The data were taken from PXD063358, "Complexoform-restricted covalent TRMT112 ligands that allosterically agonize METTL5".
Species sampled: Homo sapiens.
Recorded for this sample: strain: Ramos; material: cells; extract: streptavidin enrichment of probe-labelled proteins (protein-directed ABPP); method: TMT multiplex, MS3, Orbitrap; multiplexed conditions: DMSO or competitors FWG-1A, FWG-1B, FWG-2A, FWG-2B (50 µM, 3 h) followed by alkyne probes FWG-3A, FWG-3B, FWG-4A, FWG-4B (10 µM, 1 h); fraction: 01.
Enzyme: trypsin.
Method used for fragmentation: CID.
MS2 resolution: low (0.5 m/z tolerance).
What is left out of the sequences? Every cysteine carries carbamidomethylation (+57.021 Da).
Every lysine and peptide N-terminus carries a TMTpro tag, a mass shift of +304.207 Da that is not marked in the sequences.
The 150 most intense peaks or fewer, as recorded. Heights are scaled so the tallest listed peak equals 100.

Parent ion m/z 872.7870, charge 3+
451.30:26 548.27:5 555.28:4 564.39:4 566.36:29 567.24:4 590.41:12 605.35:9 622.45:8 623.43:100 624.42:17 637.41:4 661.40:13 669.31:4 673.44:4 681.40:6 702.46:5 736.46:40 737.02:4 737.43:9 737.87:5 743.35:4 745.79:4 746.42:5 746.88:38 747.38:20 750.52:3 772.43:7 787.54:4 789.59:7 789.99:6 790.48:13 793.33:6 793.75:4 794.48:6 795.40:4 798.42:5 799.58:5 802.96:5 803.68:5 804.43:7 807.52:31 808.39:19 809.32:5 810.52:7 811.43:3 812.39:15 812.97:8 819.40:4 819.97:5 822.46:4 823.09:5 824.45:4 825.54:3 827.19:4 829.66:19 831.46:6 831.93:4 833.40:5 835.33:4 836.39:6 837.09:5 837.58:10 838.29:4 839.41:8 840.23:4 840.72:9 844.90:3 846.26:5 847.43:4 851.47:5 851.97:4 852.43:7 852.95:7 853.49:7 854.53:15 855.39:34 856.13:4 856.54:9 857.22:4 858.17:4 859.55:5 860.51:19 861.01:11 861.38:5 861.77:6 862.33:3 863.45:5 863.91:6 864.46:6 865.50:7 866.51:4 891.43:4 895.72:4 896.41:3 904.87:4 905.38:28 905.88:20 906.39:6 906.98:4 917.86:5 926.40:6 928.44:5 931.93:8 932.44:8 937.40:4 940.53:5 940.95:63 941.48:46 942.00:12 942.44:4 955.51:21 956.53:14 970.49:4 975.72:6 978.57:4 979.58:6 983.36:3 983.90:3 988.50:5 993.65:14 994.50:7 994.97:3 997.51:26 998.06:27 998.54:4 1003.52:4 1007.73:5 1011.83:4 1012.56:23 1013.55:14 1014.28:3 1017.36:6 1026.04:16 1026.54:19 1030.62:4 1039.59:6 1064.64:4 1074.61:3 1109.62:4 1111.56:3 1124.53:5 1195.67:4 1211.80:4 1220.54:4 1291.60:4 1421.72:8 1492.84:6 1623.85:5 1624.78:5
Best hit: N[Deamidated]GIAFM[Oxidation]GPPSQAMWALGDK
Probability correct: 0.95
Modifications: deamidation on N1 and oxidation on M6
Calculated mass: 2615.3373 Da
Precursor error: +0.7 ppm
Share of listed intensity explained: 43%
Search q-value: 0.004
Protein: Acetyl-CoA carboxylase 1 (ACACA, Q13085)
Measured neutral mass: 2615.339 Da
Order not fixed by the main ion series: N1-I3, F5-M6, P9-Q11
Labelled peaks:
- 451.30: y1
- 566.36: y2
- 567.24: y2 isotope
- 590.41: b3
- 605.35: y3-H2O
- 623.43: y3
- 624.42: y3 isotope
- 661.40: b4
- 736.46: y4
- 746.88: b12^2+
- 790.48: b5-H2O or y5-NH3
- 807.52: y5
- 812.39: b13^2+
- 831.46: y13^2+
- 905.88: b14^2+
- 931.93: b15-H2O^2+
- 940.95: b15^2+
- 955.51: b6
- 956.53: b6 isotope
- 993.65: y6
- 997.51: b16^2+
- 1012.56: b7
- 1013.55: b7 isotope
- 1026.04: b17^2+
- 1109.62: b8
- 1124.53: y7
- 1195.67: y8
- 1421.72: b11
- 1492.84: b12
- 1623.85: b13
- 1624.78: b13 isotope